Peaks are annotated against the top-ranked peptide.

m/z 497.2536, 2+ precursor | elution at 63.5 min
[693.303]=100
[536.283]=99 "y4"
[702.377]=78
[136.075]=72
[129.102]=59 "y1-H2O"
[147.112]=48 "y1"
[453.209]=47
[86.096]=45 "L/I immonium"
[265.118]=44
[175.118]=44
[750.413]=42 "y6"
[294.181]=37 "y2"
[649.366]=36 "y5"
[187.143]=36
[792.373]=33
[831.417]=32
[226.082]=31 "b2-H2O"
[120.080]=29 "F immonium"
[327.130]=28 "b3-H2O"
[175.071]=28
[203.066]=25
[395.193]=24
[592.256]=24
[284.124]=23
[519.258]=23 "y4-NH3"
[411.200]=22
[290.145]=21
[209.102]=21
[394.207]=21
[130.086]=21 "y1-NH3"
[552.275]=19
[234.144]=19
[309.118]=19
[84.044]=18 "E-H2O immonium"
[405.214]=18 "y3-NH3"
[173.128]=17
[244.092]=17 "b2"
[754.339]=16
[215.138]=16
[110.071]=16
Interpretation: ENTLNQFK - 99%
Modifications: none | Molecular formula: C43H68N12O15 | Precursor mass error: -0.1 ppm | Explained intensity: 40% | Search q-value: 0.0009 | Neutral mass: 992.493 Da | Order not shown by the fragments: E1-N2, N5-Q6

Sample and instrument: The protein sample was treated with trypsin for digestion. Acquired with HCD fragmentation.